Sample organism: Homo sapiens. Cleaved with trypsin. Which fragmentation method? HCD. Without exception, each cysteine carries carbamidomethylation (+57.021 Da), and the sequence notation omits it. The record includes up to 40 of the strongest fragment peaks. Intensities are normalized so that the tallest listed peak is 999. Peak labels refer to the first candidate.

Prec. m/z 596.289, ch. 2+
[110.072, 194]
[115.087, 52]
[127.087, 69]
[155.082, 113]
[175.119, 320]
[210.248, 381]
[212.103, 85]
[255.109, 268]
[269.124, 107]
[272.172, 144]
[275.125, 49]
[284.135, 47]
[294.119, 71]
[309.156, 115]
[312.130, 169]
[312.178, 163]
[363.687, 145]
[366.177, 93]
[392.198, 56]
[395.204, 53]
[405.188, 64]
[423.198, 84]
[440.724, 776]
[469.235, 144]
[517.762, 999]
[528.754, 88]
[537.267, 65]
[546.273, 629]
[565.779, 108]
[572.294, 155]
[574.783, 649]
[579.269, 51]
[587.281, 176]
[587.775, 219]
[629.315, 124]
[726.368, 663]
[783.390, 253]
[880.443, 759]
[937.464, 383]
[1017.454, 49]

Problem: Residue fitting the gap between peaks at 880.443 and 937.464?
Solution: A residue mass of 57.021, that of glycine (G), matches the observed gap of 57.021.

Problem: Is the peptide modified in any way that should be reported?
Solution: Affirmative: carbamylation on the N-terminus.

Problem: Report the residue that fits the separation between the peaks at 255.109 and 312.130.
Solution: Gap of 57.021 observed, consistent with residue mass 57.021 for glycine (G).

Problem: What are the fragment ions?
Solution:
110.072,immonium H
127.087,internal-GP-CO
155.082,internal-GP
175.119,y1
212.103,internal-GPG
255.109,b3
284.135,a4
294.119,b4-H2O
309.156,internal-GPGP
312.130,b4
312.178,y2
363.687,y6++
392.198,y7++
440.724,y8++
469.235,y9++
517.762,y10++
546.273,y11++
572.294,y4
587.281,parent-H2O++
587.775,parent-NH3++
629.315,y5
726.368,y6
783.390,y7
880.443,y8
937.464,y9
1017.454,b11

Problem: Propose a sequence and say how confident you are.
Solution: {"(carb)-GGPGPGPGPYHR": "99%"}

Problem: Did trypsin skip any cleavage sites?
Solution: No missed cleavages.

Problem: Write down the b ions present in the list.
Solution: b3, b4 and b11.